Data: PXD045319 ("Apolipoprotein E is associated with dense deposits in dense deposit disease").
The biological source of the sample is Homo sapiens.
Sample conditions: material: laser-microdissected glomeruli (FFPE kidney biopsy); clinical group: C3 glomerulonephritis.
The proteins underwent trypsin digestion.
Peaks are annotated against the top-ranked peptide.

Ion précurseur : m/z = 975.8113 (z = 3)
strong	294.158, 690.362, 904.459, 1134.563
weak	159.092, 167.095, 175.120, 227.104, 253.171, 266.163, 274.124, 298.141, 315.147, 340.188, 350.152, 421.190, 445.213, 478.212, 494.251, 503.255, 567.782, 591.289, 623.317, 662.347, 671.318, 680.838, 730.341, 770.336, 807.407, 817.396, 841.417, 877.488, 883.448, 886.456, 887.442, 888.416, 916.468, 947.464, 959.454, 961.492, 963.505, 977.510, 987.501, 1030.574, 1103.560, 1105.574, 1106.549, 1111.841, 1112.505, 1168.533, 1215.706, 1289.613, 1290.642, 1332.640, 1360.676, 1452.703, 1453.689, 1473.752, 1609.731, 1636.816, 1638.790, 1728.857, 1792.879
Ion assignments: 175.120 y1, 623.317 y5, 807.407 y7, 904.459 y8, 1103.560 y10, 1452.703 y12, 294.158 b2, 591.289 b5, 690.362 b6, 916.468 b8, 987.501 b9, 494.251 b9^2, 1134.563 b10, 567.782 b10^2, 1360.676 b12, 680.838 b12^2, 1473.752 b13, 1636.816 b14, 886.456 y8-H2O, 887.442 y8-NH3, 167.095 a1, 266.163 a2, 227.104 int. PE, 298.141 int. PEA, 315.147 int. WQ, 340.188 int. PEL, 350.152 int. YW, 445.213 int. PEAF, 478.212 int. YWQ, 503.255 int. PELY, 817.396 int. PELYWQ, 159.092 imm(W)
Plausible peptides:
#1 H[+57.0215]VPEAVPEAFPELYWQAPPSYLGDR (60%)
#2 [+57.0215]-HVPEAVPEAFPELYWQAPPSYLGDR (10%)
Same sequence; the site is what is uncertain.
Precursor neutral mass: 2924.412 Da